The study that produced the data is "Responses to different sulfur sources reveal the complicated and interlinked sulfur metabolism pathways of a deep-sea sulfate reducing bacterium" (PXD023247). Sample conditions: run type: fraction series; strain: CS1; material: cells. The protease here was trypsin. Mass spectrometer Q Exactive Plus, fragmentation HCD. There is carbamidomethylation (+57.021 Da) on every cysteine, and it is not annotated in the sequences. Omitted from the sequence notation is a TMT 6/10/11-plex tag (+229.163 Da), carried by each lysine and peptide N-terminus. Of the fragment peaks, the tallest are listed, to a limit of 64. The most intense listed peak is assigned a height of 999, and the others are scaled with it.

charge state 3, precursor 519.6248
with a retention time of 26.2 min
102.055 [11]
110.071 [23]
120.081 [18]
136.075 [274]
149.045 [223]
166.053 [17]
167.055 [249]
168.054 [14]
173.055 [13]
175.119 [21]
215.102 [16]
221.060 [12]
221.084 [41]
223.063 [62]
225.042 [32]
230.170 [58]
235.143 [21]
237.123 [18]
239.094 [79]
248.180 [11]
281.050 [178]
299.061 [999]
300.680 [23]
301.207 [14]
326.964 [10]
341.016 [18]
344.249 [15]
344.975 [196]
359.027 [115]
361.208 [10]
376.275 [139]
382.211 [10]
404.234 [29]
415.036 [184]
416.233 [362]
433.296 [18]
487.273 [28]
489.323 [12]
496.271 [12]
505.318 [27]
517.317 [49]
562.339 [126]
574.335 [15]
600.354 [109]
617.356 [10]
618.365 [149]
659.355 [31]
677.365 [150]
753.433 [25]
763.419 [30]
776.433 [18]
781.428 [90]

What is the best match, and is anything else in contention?
SSITYVDGEK, probability 0.99

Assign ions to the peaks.
102.055 (imm. E); 136.075 (imm. Y); 230.170 (cleaved tag); 376.275 (y(1)); 404.234 (b(2)); 489.323 (a(3)); 505.318 (y(2)); 517.317 (b(3)); 562.339 (y(3)); 600.354 (b(4)-H2O); 618.365 (b(4)); 659.355 (y(4)-H2O); 677.365 (y(4)); 753.433 (a(5)); 763.419 (b(5)-H2O); 776.433 (y(5)); 781.428 (b(5))

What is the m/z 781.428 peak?
The signal at m/z 781.428 is annotated b(5): the first 5 residues (SSITY), charge 1+.

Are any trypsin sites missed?
None present.

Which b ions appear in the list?
b2, b3, b4 and b5.

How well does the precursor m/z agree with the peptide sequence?
Using the theoretical m/z of 519.6239, one obtains an error of +1.7 ppm.